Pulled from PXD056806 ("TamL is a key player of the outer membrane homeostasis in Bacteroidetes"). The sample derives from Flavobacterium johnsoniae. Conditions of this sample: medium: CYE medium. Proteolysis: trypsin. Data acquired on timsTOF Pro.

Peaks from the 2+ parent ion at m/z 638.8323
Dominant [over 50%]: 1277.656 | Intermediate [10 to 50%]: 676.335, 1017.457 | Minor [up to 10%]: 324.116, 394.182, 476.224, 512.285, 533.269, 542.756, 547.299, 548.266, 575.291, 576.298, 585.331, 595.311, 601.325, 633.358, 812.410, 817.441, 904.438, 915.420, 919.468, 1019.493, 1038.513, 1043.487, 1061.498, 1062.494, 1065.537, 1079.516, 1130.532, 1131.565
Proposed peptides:
- GRDFVTPEDIK - secure, 99%
PTMs: none; Matched intensity: 27%; Backbone bonds with an ion: 5 of 10; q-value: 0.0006; Stretches of unproven order: G1-F4, P7-D9
Identified fragments: b9 at 1017.457; b6 at 676.335; y5 at 601.325; b4 at 476.224; a5 at 547.299; b5 at 575.291; b10 at 1130.532